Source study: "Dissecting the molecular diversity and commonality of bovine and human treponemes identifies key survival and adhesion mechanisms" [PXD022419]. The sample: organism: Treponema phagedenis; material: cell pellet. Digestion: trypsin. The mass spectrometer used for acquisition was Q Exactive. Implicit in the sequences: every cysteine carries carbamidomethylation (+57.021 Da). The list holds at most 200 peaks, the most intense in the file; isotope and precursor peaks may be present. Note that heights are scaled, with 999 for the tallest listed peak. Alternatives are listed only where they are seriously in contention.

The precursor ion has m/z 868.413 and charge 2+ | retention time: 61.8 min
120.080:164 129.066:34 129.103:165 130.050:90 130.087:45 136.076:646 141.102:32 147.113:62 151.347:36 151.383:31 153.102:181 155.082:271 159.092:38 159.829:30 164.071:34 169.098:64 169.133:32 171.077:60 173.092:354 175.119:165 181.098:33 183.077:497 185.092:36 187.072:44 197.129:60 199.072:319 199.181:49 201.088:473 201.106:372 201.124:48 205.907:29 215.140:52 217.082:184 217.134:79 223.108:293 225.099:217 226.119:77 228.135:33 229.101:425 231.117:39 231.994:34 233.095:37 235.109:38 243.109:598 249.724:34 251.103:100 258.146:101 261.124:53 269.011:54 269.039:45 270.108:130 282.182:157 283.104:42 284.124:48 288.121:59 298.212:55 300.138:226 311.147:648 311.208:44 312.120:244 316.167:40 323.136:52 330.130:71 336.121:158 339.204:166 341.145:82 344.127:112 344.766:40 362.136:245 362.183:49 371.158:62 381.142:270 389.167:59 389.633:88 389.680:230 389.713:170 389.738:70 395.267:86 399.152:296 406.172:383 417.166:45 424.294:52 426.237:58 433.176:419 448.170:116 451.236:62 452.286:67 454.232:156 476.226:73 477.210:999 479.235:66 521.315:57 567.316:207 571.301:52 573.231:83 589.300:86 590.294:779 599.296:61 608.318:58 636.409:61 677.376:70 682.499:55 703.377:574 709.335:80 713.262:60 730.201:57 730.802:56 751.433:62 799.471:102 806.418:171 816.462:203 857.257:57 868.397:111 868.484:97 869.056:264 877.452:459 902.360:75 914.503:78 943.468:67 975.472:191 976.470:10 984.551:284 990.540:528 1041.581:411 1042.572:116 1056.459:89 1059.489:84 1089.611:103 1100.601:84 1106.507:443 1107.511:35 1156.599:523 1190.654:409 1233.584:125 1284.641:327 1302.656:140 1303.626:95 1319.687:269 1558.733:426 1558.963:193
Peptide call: EAESYDGPAIIIAYSH
P(correct): 99%
Modified residues: none
Chemical formula: C78H114N18O27
Theoretical neutral mass: 1734.8101 Da
Intensity explained: 41%
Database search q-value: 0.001
Neutral mass: 1734.811 Da
Termini: one end was not made by the enzyme
Residues whose order the peaks leave open: E1-A2, P8-A9, S15-H16
Peak identities:
| m/z | ion |
|---|---|
| 136.076 | Imm-Y |
| 173.092 | a2 |
| 183.077 | b2-H2O |
| 201.088 | b2 |
| 225.099 | y2-H2O |
| 226.119 | internal GPA |
| 243.109 | y2 |
| 270.108 | internal DGP |
| 282.182 | internal PAI |
| 288.121 | internal AES |
| 298.212 | internal AII |
| 312.120 | b3-H2O |
| 330.130 | b3 |
| 336.121 | internal YDG |
| 339.204 | internal GPAI |
| 341.145 | internal DGPA |
| 389.167 | a4 |
| 395.267 | internal PAII |
| 399.152 | b4-H2O |
| 406.172 | y3 |
| 417.166 | b4 |
| 433.176 | internal YDGP |
| 477.210 | y4 |
| 590.294 | y5 |
| 703.377 | y6 |
| 816.462 | y7 |
| 902.360 | b9-H2O |
| 984.551 | y9 |
| 1041.581 | y10 |
| 1156.599 | y11 |